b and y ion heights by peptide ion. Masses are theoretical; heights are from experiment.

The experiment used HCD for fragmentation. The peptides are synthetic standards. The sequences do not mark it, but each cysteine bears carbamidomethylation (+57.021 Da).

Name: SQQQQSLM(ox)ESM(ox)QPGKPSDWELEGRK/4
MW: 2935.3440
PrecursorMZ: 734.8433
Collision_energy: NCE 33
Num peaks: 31
147.113 7 y_1
216.098 73 b_2
301.685 4 y_5^2+
344.156 29 b_3
360.235 29 y_3
459.246 8 y_7^2+
472.215 14 b_4
489.278 29 y_4
500.260 4 y_13^3+
560.275 4 y_9^2+
600.274 12 b_5
602.362 42 y_5
608.801 32 y_10^2+
672.849 8 y_11^2+
687.306 7 b_6
701.360 14 y_12^2+
712.994 7 y_18^3+
731.405 21 y_6
749.886 88 y_13^2+
887.433 16 y_15^2+
917.484 35 y_7
930.949 21 y_16^2+
995.470 17 y_17^2+
1032.511 6 y_8
1068.988 9 y_18^2+
1119.543 11 y_9
1125.530 3 y_19^2+
1169.046 4 y_20^2+
1216.596 100 y_10
1401.712 3 y_12
1498.765 17 y_13

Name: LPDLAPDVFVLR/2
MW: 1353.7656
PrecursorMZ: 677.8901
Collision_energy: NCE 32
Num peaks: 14
175.119 23 y_1
211.144 18 b_2
326.171 53 b_3
423.248 6 y_7^2+
439.255 11 b_4
510.292 15 b_5
621.348 12 y_11^2+
633.408 14 y_5
748.435 7 y_6
845.488 100 y_7
916.525 34 y_8
1029.609 17 y_9
1144.636 27 y_10
1241.689 7 y_11

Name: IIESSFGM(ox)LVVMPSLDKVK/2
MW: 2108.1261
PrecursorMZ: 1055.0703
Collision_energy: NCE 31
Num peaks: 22
147.113 7 y_1
227.175 24 b_2
356.218 12 b_3
374.276 9 y_3
489.303 10 y_4
530.282 5 b_5
689.419 7 y_6
786.472 100 y_7
877.465 10 y_16^2+
881.407 11 b_8
917.512 60 y_8
941.986 16 y_17^2+
994.491 11 b_9
998.528 4 y_18^2+
1016.581 61 y_9
1093.560 9 b_10
1115.649 33 y_10
1192.628 5 b_11
1228.733 22 y_11
1375.769 8 y_12
1432.790 16 y_13
1579.859 7 y_14

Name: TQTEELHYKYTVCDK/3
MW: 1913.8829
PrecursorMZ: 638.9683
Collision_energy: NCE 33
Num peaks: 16
147.113 38 y_1
230.114 47 b_2
261.123 10 y_4^2+
262.140 15 y_2
422.170 37 y_3
457.226 8 y_7^2+
538.758 9 y_8^2+
622.286 24 y_5
663.829 15 y_10^2+
728.350 16 y_11^2+
785.350 33 y_6
792.872 16 y_12^2+
843.396 100 y_13^2+
913.445 29 y_7
1076.508 32 y_8
1213.567 15 y_9

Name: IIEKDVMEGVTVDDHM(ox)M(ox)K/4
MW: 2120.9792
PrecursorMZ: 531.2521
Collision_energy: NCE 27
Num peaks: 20
147.113 9 y_1
227.175 37 b_2
347.138 8 y_5^2+
404.652 10 y_6^2+
454.186 22 y_7^2+
504.710 83 y_8^2+
554.244 10 y_9^2+
582.755 96 y_10^2+
589.597 21 y_15^3+
632.611 75 y_16^3+
647.276 70 y_11^2+
670.306 100 y_17^3+
693.269 8 y_5
698.408 58 b_6
712.796 30 y_12^2+
762.331 7 y_13^2+
808.296 45 y_6
819.844 43 y_14^2+
829.449 20 b_7
1008.412 24 y_8

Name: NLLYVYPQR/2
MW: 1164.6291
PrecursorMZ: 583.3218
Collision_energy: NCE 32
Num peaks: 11
175.119 7 y_1
228.134 44 b_2
303.178 1 y_2
341.218 44 b_3
400.230 19 y_3
504.282 4 b_4
563.294 38 y_4
603.350 1 b_5
662.362 50 y_5
825.425 100 y_6
938.509 57 y_7

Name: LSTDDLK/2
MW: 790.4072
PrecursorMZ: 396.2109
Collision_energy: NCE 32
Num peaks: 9
147.113 30 y_1
201.123 29 b_2
260.197 67 y_2
375.224 22 y_3
417.198 5 b_4
490.251 15 y_4
532.225 6 b_5
591.298 51 y_5
678.330 100 y_6

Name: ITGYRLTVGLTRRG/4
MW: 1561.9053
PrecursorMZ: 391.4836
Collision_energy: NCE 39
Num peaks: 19
215.139 24 b_2
232.140 19 y_2
272.160 25 b_3
296.166 7 b_5^2+
301.690 7 y_5^2+
330.201 17 y_6^2+
379.735 18 y_7^2+
388.242 7 y_3
430.259 48 y_8^2+
431.258 22 y_11^3+
450.265 64 y_12^3+
483.948 100 y_13^3+
486.801 67 y_9^2+
489.289 7 y_4
591.325 29 b_5
659.395 13 y_6
666.393 83 b_12^2+
758.463 5 y_7
972.595 6 y_9

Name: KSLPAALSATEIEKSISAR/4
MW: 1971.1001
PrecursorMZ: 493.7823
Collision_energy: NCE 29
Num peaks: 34
175.119 6 y_1
213.639 1 b_4^2+
246.156 1 y_2
249.158 1 b_5^2+
284.676 2 b_6^2+
329.218 5 b_3
331.203 1 y_6^2+
333.188 5 y_3
341.218 2 b_7^2+
378.544 1 y_10^3+
384.734 3 b_8^2+
395.725 1 y_7^2+
426.271 3 b_4
431.233 2 y_12^3+
446.272 2 y_4
452.267 6 y_8^2+
468.928 3 y_13^3+
497.308 17 b_5
516.788 8 y_9^2+
533.304 7 y_5
547.314 1 b_16^3+
548.637 1 y_16^3+
567.312 29 y_10^2+
568.345 51 b_6
602.830 30 y_11^2+
615.342 2 y_18^3+
646.346 100 y_12^2+
661.399 5 y_6
681.429 7 b_7
702.888 15 y_13^2+
738.407 4 y_14^2+
790.442 7 y_7
903.526 3 y_8
1032.568 1 y_9

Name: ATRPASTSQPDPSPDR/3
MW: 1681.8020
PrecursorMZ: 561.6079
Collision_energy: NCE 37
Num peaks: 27
173.092 1 b_2
175.119 11 y_1
249.145 1 b_5^2+
286.145 8 y_5^2+
290.146 1 y_2
292.661 1 b_6^2+
329.193 7 b_3
343.185 1 b_7^2+
343.659 1 y_6^2+
386.701 1 b_8^2+
387.199 9 y_3
392.185 3 y_7^2+
426.246 1 b_4
450.730 1 b_9^2+
456.215 1 y_8^2+
474.231 5 y_4
497.283 6 b_5
499.257 1 b_10^2+
571.283 100 y_5
584.315 8 b_6
685.363 9 b_7
686.310 4 y_6
772.395 8 b_8
783.363 16 y_7
900.453 13 b_9
911.422 1 y_8
1112.533 2 b_11